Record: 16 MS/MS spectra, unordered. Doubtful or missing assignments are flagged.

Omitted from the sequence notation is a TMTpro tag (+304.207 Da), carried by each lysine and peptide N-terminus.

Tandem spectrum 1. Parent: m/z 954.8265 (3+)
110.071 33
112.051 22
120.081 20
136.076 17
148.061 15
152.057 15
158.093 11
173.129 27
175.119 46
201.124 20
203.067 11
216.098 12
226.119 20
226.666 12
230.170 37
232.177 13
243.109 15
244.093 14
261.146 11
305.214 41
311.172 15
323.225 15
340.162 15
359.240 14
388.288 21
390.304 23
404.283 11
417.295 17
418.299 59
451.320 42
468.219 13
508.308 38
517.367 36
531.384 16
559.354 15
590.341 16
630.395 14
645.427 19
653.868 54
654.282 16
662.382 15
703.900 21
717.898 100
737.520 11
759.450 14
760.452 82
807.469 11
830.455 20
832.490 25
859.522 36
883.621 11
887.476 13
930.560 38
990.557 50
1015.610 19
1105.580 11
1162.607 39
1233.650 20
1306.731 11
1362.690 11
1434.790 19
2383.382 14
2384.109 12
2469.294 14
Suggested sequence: KYDYQQPQNQADSVQLSLE (0.90)
Modifications: only the fixed ones
Calculated monoisotopic mass: 2861.4692 Da
From protein: Small integral membrane protein 19 (SMIM19, Q96E16)
Fragment matches: Y immonium at 136.076; y1 at 148.061; y2 at 261.146; whole tag at 305.214; internal PQN at 340.162; internal QPQN at 468.219; b3^2+ at 508.308; b5^2+ at 653.868; internal PQNQAD at 654.282; b6^2+ at 717.898; b1 at 737.520; b8^2+ at 830.455; b9^2+ at 887.476; b3 at 1015.610; b5 at 1306.731; b6 at 1434.790

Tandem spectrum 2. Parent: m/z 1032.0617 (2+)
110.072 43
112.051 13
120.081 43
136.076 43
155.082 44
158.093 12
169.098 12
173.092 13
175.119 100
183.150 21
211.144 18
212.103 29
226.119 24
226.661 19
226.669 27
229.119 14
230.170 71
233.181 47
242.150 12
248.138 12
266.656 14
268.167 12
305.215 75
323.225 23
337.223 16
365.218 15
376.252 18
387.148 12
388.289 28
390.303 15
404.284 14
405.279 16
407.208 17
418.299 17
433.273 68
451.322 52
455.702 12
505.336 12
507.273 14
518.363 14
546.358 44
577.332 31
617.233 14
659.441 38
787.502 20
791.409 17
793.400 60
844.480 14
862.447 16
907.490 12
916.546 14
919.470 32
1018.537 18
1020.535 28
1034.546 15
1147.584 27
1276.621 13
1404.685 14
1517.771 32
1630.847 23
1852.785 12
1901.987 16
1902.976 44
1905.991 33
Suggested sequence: QLLQEEVGAVGVETMR (0.99)
Modifications: only the fixed ones
Calculated monoisotopic mass: 2062.1053 Da
From protein: Probable D-lactate dehydrogenase, mitochondrial (LDHD, Q86WU2)
Fragment matches: y1-17 at 158.093; y1 at 175.119; whole tag at 305.215; a1 at 405.279; y3 at 407.208; b1 at 433.273; a2 at 518.363; b2 at 546.358; b3 at 659.441; b4 at 787.502; y7 at 791.409; y8 at 862.447; b5 at 916.546; y9 at 919.470; y10 at 1018.537; y11 at 1147.584; y12 at 1276.621; y13 at 1404.685; y14 at 1517.771; y15 at 1630.847

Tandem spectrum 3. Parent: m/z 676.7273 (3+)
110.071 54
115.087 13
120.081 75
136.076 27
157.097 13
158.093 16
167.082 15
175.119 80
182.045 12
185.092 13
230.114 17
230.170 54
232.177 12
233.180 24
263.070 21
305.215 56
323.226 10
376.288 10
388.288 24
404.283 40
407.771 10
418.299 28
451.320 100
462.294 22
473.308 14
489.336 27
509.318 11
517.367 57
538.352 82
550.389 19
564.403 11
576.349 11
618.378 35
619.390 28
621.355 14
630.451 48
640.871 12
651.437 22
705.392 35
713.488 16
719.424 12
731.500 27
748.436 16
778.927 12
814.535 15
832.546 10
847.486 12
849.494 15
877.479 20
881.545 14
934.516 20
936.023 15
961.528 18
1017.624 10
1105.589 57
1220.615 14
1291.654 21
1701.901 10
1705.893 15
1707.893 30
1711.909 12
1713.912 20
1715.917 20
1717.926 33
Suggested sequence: KADVEEEFLALR (0.99)
Modifications: only the fixed ones
Calculated monoisotopic mass: 2027.1548 Da
From protein: Proliferation marker protein Ki-67 (MKI67, P46013)
Fragment matches: F immonium at 120.081; y1-17 at 158.093; y1 at 175.119; whole tag at 305.215; b3^2+ at 462.294; b5^2+ at 576.349; y5 at 619.390; b6^2+ at 640.871; b7^2+ at 705.392; y6 at 748.436; b8^2+ at 778.927; y7 at 877.479; y9 at 1105.589; y10 at 1220.615; y11 at 1291.654

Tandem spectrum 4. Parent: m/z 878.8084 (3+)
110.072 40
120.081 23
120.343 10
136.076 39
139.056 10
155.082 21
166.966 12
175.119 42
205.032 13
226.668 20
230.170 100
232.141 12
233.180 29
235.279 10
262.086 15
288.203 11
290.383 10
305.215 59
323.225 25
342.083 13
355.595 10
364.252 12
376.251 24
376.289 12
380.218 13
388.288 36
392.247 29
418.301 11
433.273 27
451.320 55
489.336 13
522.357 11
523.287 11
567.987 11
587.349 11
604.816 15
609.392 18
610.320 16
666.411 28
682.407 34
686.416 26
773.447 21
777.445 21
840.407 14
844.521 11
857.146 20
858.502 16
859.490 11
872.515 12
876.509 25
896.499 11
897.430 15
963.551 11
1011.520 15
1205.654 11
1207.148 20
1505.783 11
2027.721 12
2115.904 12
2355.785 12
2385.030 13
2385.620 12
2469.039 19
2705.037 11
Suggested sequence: ALSNSVSNMGLSESSSLGSAK (0.90)
Modifications: only the fixed ones
Calculated monoisotopic mass: 2633.3827 Da
From protein: Forkhead box protein O3 (FOXO3, O43524)
Fragment matches: whole tag at 305.215; b1 at 376.251; y1 at 451.320; b2 at 489.336; y2 at 522.357; y3 at 609.392; y4 at 666.411; b5 at 777.445; b6-18 at 858.502; b6-17 at 859.490; b6 at 876.509; b7 at 963.551

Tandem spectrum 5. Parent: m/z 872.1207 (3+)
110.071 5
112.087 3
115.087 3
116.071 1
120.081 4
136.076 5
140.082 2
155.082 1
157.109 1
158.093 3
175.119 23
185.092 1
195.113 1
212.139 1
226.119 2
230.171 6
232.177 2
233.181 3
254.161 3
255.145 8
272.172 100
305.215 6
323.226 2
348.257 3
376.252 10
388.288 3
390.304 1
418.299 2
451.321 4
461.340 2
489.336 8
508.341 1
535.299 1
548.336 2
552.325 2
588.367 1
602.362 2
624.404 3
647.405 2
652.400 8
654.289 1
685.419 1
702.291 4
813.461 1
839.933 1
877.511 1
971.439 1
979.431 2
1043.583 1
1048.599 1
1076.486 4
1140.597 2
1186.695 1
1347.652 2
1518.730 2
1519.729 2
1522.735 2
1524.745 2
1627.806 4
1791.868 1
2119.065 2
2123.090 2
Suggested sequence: ALYPGALGRPPPMPPM[Oxidation]NFDPR (0.85)
Modifications: oxidation on M16
Calculated monoisotopic mass: 2613.3521 Da
From protein: Protein PRRC2A (PRRC2A, P48634)
Fragment matches: R-17 immonium at 112.087; F immonium at 120.081; Y immonium at 136.076; internal PG at 155.082; y1-18 at 157.109; y1-17 at 158.093; y1 at 175.119; internal PP at 195.113; internal PGA at 226.119; y2-18 at 254.161; y2-17 at 255.145; y2 at 272.172; whole tag at 305.215; a1 at 348.257; b1 at 376.252; a2 at 461.340; b2 at 489.336; internal PGALGR at 552.325; b9^2+ at 602.362; a3 at 624.404; b3 at 652.400; b13^2+ at 813.461; b6 at 877.511; y8-18 at 971.439; b9-17 at 1186.695; y12-64 at 1347.652; y16-17 at 1791.868

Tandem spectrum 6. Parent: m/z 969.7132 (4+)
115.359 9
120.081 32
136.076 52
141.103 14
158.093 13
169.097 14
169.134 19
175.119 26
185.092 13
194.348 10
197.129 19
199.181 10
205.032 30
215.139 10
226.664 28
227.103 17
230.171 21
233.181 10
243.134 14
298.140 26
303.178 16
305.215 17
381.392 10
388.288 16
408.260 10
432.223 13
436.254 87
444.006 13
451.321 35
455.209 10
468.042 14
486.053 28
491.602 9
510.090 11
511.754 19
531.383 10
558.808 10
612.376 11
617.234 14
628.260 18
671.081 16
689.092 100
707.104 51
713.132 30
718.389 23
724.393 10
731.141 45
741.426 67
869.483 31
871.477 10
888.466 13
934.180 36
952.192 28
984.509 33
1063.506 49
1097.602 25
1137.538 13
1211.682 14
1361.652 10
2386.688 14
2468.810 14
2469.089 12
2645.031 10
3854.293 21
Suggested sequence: MPGQTEDPAELM[Oxidation]LENYDTM[Oxidation]YLLDQPVLEQR (0.90)
Modifications: oxidation on M12 and oxidation on M19
Calculated monoisotopic mass: 3874.8276 Da
From protein: Ribosomal biogenesis protein LAS1L (LAS1L, Q9Y4W2)
Fragment matches: Y immonium at 136.076; y1-17 at 158.093; y1 at 175.119; internal PAE at 298.140; y2 at 303.178; whole tag at 305.215; a1 at 408.260; y3 at 432.223; b1 at 436.254; internal PGQTED at 628.260; b4 at 718.389; y6-17 at 724.393; y6 at 741.426; y7 at 869.483; y8 at 984.509; b7 at 1063.506; y9 at 1097.602

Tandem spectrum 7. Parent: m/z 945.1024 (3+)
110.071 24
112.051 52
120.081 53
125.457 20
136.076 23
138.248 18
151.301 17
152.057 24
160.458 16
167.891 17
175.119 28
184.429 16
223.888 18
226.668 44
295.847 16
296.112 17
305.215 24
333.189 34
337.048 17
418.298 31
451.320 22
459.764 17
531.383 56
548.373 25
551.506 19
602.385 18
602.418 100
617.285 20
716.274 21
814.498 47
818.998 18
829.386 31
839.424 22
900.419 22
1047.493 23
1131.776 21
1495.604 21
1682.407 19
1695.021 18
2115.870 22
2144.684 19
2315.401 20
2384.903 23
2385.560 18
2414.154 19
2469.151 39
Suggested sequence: LLAPDM[Oxidation]FTESDDMFAAYFDSAR (0.80); alternatively LLAPDMFTESDDM[Oxidation]FAAYFDSAR (0.10)
From protein: Serine/threonine-protein kinase PRP4 homolog (PRP4K, Q13523)
Fragment matches for the leading candidate: F immonium at 120.081; Y immonium at 136.076; y1 at 175.119; whole tag at 305.215; y3 at 333.189; b1 at 418.298; b2 at 531.383; b3 at 602.418; b5 at 814.498; y7 at 829.386; y8 at 900.419; y9 at 1047.493; y13 at 1495.604

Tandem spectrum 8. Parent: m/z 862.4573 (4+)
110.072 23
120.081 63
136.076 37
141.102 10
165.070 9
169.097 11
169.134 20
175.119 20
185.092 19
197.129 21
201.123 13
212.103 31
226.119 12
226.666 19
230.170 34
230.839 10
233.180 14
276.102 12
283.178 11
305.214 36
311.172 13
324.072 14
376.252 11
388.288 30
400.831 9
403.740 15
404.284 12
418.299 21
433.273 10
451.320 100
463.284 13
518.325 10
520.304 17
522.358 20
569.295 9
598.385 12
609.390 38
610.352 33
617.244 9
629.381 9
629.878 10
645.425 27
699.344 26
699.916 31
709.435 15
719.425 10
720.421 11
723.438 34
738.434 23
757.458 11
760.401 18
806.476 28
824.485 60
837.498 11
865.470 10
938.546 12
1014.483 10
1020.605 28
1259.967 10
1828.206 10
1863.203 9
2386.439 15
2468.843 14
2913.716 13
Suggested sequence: ASFITPVPGGVGPM[Oxidation]TVAMLM[Oxidation]QSTVESAK (0.35); alternatively ASFITPVPGGVGPMTVAM[Oxidation]LM[Oxidation]QSTVESAK (0.35); alternatively ASFITPVPGGVGPM[Oxidation]TVAM[Oxidation]LMQSTVESAK (0.20)
From protein: C-1-tetrahydrofolate synthase, cytoplasmic (MTHFD1, P11586)
Fragment matches for the leading candidate: F immonium at 120.081; internal PGG at 212.103; whole tag at 305.214; internal VPGG at 311.172; b1 at 376.252; y1 at 451.320; b2 at 463.284; y2 at 522.358; y3 at 609.390; b3 at 610.352; y4-18 at 720.421; b4 at 723.438; y4 at 738.434; b5-18 at 806.476; b5 at 824.485; y5 at 837.498; y6 at 938.546; b7 at 1020.605

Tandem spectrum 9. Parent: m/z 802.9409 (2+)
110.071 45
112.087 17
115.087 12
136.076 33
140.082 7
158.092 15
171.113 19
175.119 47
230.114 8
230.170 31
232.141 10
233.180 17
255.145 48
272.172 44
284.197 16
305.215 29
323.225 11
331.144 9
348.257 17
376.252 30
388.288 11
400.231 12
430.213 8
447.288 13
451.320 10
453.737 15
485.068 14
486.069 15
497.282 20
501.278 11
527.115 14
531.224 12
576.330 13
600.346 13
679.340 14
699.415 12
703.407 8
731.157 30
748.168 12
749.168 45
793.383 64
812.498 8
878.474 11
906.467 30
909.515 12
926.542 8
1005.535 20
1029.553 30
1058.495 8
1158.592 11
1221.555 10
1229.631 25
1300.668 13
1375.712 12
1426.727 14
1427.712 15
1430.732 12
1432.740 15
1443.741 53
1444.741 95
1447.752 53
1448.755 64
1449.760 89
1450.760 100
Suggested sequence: AAECNIVVTQPR (0.99)
Modifications: only the fixed ones
Calculated monoisotopic mass: 1603.8677 Da
From protein: ATP-dependent RNA helicase A (DHX9, Q08211)
Fragment matches: R-17 immonium at 112.087; y1-17 at 158.092; y1 at 175.119; y2-17 at 255.145; y2 at 272.172; whole tag at 305.215; internal CNI at 331.144; a1 at 348.257; b1 at 376.252; y3 at 400.231; internal CNIV at 430.213; b2 at 447.288; y4 at 501.278; b3 at 576.330; y5 at 600.346; b4 at 679.340; y6 at 699.415; b5 at 793.383; y7 at 812.498; a6 at 878.474; b6 at 906.467; y8-17 at 909.515; y8 at 926.542; b7 at 1005.535; y9 at 1029.553; y10 at 1158.592; y11 at 1229.631

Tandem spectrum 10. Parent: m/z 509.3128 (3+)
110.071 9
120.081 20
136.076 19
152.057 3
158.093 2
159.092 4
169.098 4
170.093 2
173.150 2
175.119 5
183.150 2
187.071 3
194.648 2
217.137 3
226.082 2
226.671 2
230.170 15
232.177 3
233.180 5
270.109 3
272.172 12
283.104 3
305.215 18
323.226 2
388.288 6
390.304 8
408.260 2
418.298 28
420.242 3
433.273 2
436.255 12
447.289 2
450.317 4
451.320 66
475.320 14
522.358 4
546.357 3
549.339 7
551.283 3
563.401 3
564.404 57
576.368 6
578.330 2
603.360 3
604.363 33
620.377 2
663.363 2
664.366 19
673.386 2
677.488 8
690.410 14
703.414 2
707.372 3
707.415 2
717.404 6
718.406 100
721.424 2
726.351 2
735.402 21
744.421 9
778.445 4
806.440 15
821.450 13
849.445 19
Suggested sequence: LGENMILK (0.99)
Modifications: only the fixed ones
Calculated monoisotopic mass: 1524.9195 Da
From protein: Elongation factor Ts, mitochondrial (TSFM, P43897)
Fragment matches: internal GE at 187.071; whole tag at 305.215; a1 at 390.304; b1 at 418.298; y1 at 451.320; b2 at 475.320; y2 at 564.404; a3 at 576.368; b3 at 604.363; y3 at 677.488; a4 at 690.410; b4 at 718.406; a5 at 821.450; b5 at 849.445

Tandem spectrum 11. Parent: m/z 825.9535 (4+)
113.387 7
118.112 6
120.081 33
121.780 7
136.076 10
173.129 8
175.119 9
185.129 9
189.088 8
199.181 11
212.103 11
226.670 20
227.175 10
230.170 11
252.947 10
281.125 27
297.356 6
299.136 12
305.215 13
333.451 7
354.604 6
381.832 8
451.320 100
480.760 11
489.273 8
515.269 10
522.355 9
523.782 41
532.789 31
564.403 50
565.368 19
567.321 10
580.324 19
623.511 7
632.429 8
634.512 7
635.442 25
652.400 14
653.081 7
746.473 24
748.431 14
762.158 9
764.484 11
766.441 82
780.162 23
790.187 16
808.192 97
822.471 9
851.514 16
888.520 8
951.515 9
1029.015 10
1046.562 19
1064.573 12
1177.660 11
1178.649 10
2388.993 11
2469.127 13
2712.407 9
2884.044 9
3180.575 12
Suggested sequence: FISNPNSIILAVTAANTDMATSEALK (0.90)
Modifications: only the fixed ones
Calculated monoisotopic mass: 3299.7932 Da
From protein: Dynamin-1-like protein (DNM1L, O00429)
Fragment matches: F immonium at 120.081; internal LA at 185.129; internal TS at 189.088; internal II-28 at 199.181; internal NP at 212.103; internal II at 227.175; internal SNP-18 at 281.125; internal SNP at 299.136; whole tag at 305.215; y1 at 451.320; y2 at 564.403; b2 at 565.368; y3 at 635.442; b3 at 652.400; y4-18 at 746.473; b4-18 at 748.431; y4 at 764.484; b4 at 766.441; y5 at 851.514; b7-18 at 1046.562; b7 at 1064.573; b8 at 1177.660

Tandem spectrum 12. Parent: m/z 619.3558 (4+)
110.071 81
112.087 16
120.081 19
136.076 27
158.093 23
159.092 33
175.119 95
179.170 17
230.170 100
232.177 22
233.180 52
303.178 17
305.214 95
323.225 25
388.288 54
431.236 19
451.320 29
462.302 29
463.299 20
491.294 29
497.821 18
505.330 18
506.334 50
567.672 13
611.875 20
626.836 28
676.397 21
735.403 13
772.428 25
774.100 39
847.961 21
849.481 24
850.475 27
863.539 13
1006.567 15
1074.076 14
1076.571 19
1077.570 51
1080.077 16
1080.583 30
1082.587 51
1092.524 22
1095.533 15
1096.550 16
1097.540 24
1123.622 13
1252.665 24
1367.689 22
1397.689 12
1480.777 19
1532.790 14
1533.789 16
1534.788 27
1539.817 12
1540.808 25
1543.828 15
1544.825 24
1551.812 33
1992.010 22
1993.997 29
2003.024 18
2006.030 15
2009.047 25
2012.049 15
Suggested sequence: WKALDEMEKQQR (0.99)
Modifications: only the fixed ones
Calculated monoisotopic mass: 2473.3933 Da
From protein: Paraspeckle component 1 (PSPC1, Q8WXF1)
Fragment matches: R-17 immonium at 112.087; y1-17 at 158.093; W immonium at 159.092; y1 at 175.119; y2 at 303.178; whole tag at 305.214; y3 at 431.236; b2^2+ at 462.302; a1 at 463.299; b1 at 491.294; b3^2+ at 497.821; b5^2+ at 611.875; y7^2+ at 626.836; b6^2+ at 676.397; y4 at 863.539; y6 at 1123.622; y7 at 1252.665; y8 at 1367.689; y9 at 1480.777; y10-18 at 1533.789; y10-17 at 1534.788; y10 at 1551.812

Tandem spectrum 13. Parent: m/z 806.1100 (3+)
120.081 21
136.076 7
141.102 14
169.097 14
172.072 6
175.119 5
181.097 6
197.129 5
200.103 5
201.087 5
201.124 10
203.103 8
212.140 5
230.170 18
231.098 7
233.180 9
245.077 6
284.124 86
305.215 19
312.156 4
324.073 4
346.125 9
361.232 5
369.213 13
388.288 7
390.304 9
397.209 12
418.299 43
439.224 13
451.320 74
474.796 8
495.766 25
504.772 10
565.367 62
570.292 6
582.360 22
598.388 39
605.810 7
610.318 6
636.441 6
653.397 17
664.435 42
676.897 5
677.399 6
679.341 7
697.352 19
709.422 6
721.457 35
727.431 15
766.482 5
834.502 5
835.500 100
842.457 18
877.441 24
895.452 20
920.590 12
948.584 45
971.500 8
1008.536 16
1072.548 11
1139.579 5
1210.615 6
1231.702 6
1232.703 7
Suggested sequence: LFVGNLPADITEDEFK (0.99)
Modifications: only the fixed ones
Calculated monoisotopic mass: 2415.3183 Da
From protein: Splicing factor, proline- and glutamine-rich (SFPQ, P23246)
Fragment matches: F immonium at 120.081; internal PA-28 at 141.102; internal PA at 169.097; internal GN at 172.072; internal TE-28 at 203.103; internal TE at 231.098; internal ED at 245.077; internal PAD at 284.124; whole tag at 305.215; internal TED at 346.125; a1 at 390.304; internal LPAD at 397.209; b1 at 418.299; y1 at 451.320; b2 at 565.367; y2 at 598.388; a3 at 636.441; b3 at 664.435; y3-18 at 709.422; b4 at 721.457; y3 at 727.431; b5 at 835.500; y4 at 842.457; a6 at 920.590; b6 at 948.584; y5 at 971.500; y6 at 1072.548; b9 at 1231.702; b9 isotope at 1232.703

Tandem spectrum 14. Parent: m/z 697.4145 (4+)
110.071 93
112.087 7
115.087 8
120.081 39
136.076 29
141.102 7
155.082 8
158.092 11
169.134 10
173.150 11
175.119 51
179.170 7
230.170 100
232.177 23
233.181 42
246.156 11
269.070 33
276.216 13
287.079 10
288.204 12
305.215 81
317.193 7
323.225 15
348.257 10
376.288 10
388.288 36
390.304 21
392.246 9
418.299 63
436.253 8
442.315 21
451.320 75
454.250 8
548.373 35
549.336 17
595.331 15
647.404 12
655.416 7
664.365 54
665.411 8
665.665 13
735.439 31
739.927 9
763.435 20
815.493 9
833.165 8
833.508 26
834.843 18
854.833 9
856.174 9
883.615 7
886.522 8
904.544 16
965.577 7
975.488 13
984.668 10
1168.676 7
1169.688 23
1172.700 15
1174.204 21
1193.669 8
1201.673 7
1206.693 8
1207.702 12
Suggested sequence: LMDVM[Oxidation]AKEM[Oxidation]LTKK (0.99)
Modifications: oxidation on M5 and oxidation on M9
Calculated monoisotopic mass: 2785.6262 Da
From protein: Splicing factor 3A subunit 3 (SF3A3, Q12874)
Fragment matches: whole tag at 305.215; a1 at 390.304; b1 at 418.299; y2^2+ at 442.315; y1 at 451.320; b2 at 549.336; b3 at 664.365; a4 at 735.439; b4 at 763.435; y2 at 883.615; y3 at 984.668

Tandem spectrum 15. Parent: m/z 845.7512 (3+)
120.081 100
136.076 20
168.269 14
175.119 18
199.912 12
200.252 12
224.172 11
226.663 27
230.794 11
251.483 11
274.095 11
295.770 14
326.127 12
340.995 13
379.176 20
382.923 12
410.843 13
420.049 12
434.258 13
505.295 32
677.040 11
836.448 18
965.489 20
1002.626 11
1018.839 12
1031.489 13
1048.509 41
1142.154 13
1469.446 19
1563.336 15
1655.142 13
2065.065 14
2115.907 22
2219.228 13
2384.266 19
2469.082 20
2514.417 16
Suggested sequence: EAPFSEFFLDPGTSVLDTCR (0.90)
Modifications: only the fixed ones
Calculated monoisotopic mass: 2534.2324 Da
From protein: Tyrosine--tRNA ligase, mitochondrial (YARS2, Q9Y2Z4)
Fragment matches: F immonium at 120.081; y1 at 175.119; y3 at 379.176; b1 at 434.258; b2 at 505.295; b5 at 836.448; b6 at 965.489; y10-17 at 1031.489; y10 at 1048.509

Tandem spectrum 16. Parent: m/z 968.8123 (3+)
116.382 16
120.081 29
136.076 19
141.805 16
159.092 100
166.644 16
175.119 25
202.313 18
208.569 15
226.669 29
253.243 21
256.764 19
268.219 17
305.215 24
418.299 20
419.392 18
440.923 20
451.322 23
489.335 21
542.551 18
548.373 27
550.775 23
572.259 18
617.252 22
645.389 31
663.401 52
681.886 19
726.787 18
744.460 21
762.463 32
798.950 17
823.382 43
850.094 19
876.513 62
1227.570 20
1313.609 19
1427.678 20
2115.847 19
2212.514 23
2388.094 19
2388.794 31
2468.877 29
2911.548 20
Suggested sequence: IASSVNWSDVDLSQFQGLMESMR (0.90)
Modifications: only the fixed ones
Calculated monoisotopic mass: 2903.4118 Da
From protein: Forkhead box protein J3 (FOXJ3, Q9UPW0)
Fragment matches: F immonium at 120.081; W immonium at 159.092; y1 at 175.119; whole tag at 305.215; b1 at 418.299; b2 at 489.335; a3 at 548.373; b4-18 at 645.389; b4 at 663.401; b5-18 at 744.460; b5 at 762.463; y7 at 823.382; b6 at 876.513; y11 at 1313.609

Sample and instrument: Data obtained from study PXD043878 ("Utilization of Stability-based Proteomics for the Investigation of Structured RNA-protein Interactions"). The biological source of the sample is Homo sapiens. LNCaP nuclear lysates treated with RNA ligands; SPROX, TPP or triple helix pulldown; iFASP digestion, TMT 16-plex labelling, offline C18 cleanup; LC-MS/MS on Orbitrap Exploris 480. Proteins were subjected to digestion with trypsin. Instrument: Orbitrap Exploris 480, HCD.